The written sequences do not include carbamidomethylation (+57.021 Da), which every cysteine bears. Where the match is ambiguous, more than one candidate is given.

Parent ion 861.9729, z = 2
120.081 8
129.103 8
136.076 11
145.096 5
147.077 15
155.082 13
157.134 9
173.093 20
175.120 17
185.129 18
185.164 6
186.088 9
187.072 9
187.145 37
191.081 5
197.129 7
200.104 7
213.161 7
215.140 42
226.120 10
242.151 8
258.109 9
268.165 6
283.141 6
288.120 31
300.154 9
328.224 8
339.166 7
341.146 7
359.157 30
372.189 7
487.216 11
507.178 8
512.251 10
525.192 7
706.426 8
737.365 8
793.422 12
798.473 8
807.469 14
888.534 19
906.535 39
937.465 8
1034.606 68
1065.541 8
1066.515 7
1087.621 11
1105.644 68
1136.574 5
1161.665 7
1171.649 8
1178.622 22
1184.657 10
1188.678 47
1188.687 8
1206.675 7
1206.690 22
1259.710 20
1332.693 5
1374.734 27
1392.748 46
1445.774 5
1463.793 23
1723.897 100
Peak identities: internal-AT-CO = 145.096, y2 = 147.077, internal-AT-H2O = 155.082, internal-AL-CO = 157.134, internal-AT = 173.093, internal-AL = 185.129, internal-AD = 187.072, a2 = 187.145, b2-H2O = 197.129, internal-QA = 200.104, b2 = 215.140, y3-H2O = 242.151, internal-ADA = 258.109, internal-TAD = 288.120, internal-DAL = 300.154, b3 = 328.224, internal-ATAD = 359.157, internal-QATA = 372.189, b6 = 706.426, b7 = 807.469, b8-H2O = 888.534, b8 = 906.535, b9 = 1034.606, b10-H2O = 1087.621, b10 = 1105.644, y12-H2O = 1136.574, b11-H2O = 1188.678, b11 = 1206.690, b12-H2O = 1259.710, b13-H2O = 1374.734, b13 = 1392.748, b14-H2O = 1445.774, b14 = 1463.793
Candidates, best first:
1. TLLQLHTVQATADALAG	99%
Modifications: none
Elemental formula: C75H127N21O25
Matched intensity: 66%
Organism: Streptomyces rimosus
Observed mass: 1721.931 Da

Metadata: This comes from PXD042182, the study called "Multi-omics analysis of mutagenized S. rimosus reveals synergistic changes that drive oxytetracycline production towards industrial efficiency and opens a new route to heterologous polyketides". The specimen is from Streptomyces rimosus subsp. rimosus. Sample details: material: cells. The protease used was trypsin. Spectra were acquired on Q Exactive HF. Fragment m/z values are singly charged equivalents where a charge could be assigned, and as recorded otherwise.